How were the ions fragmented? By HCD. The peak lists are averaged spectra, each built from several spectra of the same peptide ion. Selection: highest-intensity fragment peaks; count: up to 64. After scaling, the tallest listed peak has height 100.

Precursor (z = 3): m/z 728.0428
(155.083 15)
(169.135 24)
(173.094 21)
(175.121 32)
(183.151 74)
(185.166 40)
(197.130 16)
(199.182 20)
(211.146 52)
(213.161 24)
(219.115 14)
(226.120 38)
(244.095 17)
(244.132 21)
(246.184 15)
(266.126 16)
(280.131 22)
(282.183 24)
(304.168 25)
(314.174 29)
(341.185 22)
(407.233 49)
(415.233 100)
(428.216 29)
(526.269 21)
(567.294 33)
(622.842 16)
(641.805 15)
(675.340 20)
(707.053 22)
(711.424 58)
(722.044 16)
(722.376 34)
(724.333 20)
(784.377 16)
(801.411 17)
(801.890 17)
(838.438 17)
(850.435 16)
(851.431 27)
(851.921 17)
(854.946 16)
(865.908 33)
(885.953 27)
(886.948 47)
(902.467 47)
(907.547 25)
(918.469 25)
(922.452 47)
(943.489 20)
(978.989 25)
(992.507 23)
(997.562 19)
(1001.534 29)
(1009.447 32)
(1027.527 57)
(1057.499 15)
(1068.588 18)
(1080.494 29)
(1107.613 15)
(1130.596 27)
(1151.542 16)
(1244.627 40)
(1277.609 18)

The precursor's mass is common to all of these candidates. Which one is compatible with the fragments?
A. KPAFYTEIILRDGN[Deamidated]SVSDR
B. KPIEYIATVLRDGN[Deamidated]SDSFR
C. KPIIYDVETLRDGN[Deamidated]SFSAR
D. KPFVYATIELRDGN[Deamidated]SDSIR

Option: C; peptide: KPIIYDVETLRDGN[Deamidated]SFSAR. b and y ions matched: 5 for A, 4 for B, 8 for C and 4 for D.

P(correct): 99%
Ion assignments:
175.121 → y1
567.294 → y5
722.044 → precursor-H2O(3+)
722.376 → precursor-H2O(3+) 13C
784.377 → y14(2+)
851.921 → b15(2+)
865.908 → y15(2+)
922.452 → y16(2+)
978.989 → y17(2+)
1027.527 → y18(2+)